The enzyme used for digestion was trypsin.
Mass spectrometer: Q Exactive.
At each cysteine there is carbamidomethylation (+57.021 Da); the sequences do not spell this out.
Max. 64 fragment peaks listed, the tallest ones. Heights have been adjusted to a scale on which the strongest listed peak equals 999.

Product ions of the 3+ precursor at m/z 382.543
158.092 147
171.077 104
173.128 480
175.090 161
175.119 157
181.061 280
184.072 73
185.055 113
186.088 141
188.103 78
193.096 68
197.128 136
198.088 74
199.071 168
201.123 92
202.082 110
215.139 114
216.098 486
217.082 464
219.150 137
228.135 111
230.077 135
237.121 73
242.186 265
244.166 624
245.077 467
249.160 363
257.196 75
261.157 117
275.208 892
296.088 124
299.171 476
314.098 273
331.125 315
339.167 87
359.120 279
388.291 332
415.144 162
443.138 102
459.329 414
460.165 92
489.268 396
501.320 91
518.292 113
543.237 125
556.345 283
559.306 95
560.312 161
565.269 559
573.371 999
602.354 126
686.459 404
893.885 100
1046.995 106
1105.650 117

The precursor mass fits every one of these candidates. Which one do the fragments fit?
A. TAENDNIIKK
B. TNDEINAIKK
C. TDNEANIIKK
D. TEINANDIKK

Choice B (TNDEINAIKK). Series b and y, matched ions: 2 for A, 8 for B, 6 for C and 2 for D.

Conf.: near certain
Identified fragments: {"y2": 275.208, "y3": 388.291, "y4": 459.329, "y5": 573.371, "y6": 686.459, "b2": 216.098, "b3": 331.125, "b4": 460.165, "y2-H2O": 257.196, "y5-NH3": 556.345, "b2-H2O": 198.088, "b2-NH3": 199.071, "b3-NH3": 314.098, "b4-NH3": 443.138, "a2": 188.103, "internal INA": 299.171, "internal NDE": 359.120}